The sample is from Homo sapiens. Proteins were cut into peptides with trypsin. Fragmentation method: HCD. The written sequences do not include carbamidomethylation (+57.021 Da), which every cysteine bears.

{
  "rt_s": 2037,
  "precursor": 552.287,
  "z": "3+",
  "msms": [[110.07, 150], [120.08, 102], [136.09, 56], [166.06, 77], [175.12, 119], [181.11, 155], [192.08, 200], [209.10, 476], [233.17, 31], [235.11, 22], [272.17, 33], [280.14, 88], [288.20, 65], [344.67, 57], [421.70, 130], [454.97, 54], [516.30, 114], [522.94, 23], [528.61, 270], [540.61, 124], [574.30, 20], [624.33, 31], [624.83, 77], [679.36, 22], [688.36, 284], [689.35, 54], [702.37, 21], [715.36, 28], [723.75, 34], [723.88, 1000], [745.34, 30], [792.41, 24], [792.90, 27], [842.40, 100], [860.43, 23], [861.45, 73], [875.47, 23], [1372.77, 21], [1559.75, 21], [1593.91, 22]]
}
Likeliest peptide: AHAQTDRMNLQTLR, probability 99%
PTMs: none; Elemental formula: C67H115N25O22S; Share of listed intensity explained: 66%; Protein: HLA class I histocompatibility antigen, alpha chain G (HLA-G, P17693); Organism: Homo sapiens; Measured neutral mass: 1653.839 Da
Labelled peaks:
175.12,y1
288.20,y2
875.47,y7
516.30,y8^2
624.33,y10^2
688.36,y11^2
723.88,y12^2
792.41,y13^2
528.61,y13^3
209.10,b2
280.14,b3
679.36,y11-H2O^2
715.36,y12-NH3^2
181.11,a2
110.07,Imm-H